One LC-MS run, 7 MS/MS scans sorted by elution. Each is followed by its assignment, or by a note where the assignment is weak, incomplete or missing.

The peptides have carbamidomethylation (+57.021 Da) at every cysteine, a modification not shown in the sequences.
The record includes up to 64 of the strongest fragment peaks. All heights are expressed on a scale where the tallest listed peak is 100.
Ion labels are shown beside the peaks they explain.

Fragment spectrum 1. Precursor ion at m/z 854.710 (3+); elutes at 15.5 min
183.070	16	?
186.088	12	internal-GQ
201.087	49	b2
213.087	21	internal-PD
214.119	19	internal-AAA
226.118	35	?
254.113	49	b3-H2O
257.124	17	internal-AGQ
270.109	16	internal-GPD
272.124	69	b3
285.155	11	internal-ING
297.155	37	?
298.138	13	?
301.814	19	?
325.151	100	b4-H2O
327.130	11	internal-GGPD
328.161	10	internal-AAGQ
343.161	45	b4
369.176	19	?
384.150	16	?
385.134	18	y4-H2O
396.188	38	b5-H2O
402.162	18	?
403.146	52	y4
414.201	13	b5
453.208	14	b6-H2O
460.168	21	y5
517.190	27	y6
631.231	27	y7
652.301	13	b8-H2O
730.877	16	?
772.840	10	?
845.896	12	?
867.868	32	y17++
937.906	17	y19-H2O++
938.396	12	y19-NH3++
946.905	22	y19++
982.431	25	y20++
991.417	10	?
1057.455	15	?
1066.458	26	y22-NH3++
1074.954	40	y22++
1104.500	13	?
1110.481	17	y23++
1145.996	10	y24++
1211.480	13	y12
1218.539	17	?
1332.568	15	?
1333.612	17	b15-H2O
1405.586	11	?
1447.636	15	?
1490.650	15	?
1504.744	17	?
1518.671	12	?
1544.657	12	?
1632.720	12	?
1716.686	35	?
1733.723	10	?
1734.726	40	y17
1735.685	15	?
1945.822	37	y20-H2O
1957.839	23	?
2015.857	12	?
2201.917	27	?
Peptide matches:
1. EAAAAGQAGTPTTSHSHQDINGGPDGN(+0.98)	80%
2. EAAAAGQAGTPTTSHSHQDIN(+0.98)GGPDGN	5%
3. another sequence or form	15%
The site of the modification is ambiguous.
Protein: Septin-type G domain-containing protein (SMACR_06002, A0A8S8ZEW2)

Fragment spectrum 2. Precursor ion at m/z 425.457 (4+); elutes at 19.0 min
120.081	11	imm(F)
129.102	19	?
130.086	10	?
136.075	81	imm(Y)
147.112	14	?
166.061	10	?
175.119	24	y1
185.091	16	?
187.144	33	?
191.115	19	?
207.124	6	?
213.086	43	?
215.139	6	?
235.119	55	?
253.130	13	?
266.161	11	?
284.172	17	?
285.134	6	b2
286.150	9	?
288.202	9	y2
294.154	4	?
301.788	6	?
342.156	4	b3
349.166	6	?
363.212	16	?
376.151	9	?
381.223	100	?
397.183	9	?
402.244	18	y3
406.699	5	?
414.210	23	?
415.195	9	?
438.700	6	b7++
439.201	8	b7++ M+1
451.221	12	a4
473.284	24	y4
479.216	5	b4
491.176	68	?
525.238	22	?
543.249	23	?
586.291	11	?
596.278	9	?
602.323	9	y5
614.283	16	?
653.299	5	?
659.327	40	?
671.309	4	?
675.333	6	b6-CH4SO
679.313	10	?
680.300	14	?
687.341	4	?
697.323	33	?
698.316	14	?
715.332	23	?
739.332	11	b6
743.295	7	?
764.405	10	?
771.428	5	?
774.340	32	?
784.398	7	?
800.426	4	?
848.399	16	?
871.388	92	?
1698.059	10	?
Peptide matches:
1. HFGHLM(+15.99)HYGEANIR as its M+1 isotope	98%
Share of listed intensity explained: 20%
Backbone bonds with an ion: 10 of 13
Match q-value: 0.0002
Protein: 26S proteasome regulatory subunit RPN1 (SMACR_04798, A0A8S9A7L0)

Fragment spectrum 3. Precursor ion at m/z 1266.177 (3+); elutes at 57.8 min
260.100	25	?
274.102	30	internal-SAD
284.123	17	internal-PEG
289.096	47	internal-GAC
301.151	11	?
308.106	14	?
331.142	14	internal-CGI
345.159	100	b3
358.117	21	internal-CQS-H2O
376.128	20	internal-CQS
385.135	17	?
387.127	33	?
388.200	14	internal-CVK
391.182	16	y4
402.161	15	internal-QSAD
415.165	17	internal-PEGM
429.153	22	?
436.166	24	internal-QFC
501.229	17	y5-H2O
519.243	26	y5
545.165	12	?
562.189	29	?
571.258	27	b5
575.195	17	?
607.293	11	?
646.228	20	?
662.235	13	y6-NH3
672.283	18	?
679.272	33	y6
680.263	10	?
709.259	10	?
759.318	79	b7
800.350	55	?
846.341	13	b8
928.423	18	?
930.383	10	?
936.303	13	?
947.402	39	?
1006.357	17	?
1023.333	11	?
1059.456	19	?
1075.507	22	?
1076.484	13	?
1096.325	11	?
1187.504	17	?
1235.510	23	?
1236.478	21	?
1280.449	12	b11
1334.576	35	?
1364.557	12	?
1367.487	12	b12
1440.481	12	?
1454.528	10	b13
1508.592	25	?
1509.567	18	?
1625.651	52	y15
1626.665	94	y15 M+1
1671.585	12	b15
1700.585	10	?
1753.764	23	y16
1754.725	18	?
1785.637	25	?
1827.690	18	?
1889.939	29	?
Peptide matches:
1. AICPEGMSCCNSSCGICVKPGGACTQQFCQSADV	90%
Share of listed intensity explained: 51%
Backbone bonds with an ion: 13 of 33
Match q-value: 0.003
Protein: Uncharacterized protein (SMACR_01548, A0A8S9A1K7)

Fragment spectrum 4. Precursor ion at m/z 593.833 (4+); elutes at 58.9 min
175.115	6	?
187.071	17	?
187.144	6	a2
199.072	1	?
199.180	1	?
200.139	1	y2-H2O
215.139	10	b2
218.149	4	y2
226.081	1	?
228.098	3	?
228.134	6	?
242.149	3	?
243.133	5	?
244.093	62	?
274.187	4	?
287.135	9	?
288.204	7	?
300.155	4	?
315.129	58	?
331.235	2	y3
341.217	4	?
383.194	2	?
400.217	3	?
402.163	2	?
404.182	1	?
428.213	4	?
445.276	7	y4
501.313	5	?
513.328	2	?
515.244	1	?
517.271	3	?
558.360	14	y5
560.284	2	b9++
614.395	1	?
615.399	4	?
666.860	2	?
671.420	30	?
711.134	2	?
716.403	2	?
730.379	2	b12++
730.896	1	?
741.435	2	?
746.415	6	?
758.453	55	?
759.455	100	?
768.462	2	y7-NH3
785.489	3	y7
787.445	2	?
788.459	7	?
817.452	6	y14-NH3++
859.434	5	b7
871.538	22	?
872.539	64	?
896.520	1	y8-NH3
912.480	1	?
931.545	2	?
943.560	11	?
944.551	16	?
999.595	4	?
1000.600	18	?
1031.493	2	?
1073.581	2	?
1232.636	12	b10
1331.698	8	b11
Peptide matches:
1. TLQIEHHPYLVQQNLLNLAK	90%
Share of listed intensity explained: 13%
Backbone bonds with an ion: 11 of 19
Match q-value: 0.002
Protein: NADP-dependent oxidoreductase domain-containing protein (SMACR_04649, A0A8S8ZGR5)

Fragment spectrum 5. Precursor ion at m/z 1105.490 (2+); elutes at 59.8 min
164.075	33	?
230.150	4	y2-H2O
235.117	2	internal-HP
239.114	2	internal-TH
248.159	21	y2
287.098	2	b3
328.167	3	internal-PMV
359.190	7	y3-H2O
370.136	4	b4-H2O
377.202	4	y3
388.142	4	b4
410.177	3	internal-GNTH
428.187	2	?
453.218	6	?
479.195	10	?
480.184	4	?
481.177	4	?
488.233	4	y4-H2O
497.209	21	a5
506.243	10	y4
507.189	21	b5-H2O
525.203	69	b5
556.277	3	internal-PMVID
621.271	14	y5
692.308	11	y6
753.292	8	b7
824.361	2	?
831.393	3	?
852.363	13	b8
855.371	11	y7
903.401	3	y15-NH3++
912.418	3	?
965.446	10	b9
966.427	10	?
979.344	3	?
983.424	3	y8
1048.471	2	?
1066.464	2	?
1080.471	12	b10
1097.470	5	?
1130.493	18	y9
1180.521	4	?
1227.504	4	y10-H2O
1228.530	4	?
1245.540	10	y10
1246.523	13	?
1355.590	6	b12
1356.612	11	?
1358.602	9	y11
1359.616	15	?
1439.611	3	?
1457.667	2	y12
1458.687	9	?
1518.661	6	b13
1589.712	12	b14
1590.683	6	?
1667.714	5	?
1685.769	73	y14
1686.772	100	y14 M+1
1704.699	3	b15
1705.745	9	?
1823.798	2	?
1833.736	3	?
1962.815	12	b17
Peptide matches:
1. N(+0.98)GNTHPMVIDFQYADEETK	90%
2. NGN(+0.98)THPMVIDFQYADEETK	10%
The site of the modification is ambiguous.
Share of listed intensity explained: 75%
Backbone bonds with an ion: 14 of 18
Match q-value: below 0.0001
Protein: AA1-like domain-containing protein (SMACR_04579, A0A8S9A4B2)

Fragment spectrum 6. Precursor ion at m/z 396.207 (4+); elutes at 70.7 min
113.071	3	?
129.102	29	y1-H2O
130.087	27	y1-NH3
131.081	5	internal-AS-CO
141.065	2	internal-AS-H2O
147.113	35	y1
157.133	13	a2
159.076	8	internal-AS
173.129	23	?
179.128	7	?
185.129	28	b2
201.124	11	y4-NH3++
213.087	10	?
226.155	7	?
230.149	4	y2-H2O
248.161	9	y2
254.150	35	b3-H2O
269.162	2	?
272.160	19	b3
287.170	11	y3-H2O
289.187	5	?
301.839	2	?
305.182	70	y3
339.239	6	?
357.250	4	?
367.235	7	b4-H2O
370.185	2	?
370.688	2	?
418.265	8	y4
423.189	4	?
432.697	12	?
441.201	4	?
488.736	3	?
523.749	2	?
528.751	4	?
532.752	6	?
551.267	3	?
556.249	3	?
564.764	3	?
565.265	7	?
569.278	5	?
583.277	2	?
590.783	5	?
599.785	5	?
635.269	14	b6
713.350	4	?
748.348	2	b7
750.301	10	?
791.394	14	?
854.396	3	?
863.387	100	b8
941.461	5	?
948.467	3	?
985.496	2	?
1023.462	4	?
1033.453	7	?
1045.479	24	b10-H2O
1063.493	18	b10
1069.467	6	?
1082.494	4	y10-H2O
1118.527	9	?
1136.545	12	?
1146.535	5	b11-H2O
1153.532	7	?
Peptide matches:
1. IASIPDIDISTIGTK plus a calcium ion in place of two protons (+37.947 Da), site not determined	90%
Protein: Phosphoglucomutase (SMACR_04221, A0A8S8ZTC5)

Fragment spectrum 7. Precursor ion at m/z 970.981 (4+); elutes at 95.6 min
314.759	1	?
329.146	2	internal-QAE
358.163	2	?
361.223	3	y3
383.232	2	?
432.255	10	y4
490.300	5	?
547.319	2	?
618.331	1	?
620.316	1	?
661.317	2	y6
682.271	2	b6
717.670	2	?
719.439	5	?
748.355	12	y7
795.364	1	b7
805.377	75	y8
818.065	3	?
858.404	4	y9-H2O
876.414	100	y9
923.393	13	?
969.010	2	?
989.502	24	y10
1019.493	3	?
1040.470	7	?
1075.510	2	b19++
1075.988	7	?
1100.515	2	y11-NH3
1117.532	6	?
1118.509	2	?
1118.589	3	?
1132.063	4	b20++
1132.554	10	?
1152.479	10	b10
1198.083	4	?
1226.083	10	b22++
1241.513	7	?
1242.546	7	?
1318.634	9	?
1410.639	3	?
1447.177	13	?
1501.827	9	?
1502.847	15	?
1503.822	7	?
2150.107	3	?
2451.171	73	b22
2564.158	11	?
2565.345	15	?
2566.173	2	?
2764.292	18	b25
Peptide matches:
1. SQAEEHLQNN(+0.98)WTSSRPGLLLMGLAEQIAGSNDASVR	45%
2. SQAEEHLQN(+0.98)NWTSSRPGLLLMGLAEQIAGSNDASVR	30%
3. SQAEEHLQ(+0.98)NNWTSSRPGLLLMGLAEQIAGSNDASVR	10%
The site of the modification is ambiguous.
Protein: Importin N-terminal domain-containing protein (SMACR_03526, A0A8S9A677)

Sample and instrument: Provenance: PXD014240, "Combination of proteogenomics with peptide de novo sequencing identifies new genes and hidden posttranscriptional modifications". Sampled organism(s): Sordaria macrospora. Recorded for this sample: strain: R19027 (wild type); genotype: wild type; genome: PRJNA391581; material: mycelium; time: 7 days; medium: BMM liquid medium; method: trypsin digestion, pH 8. The sample was digested using trypsin.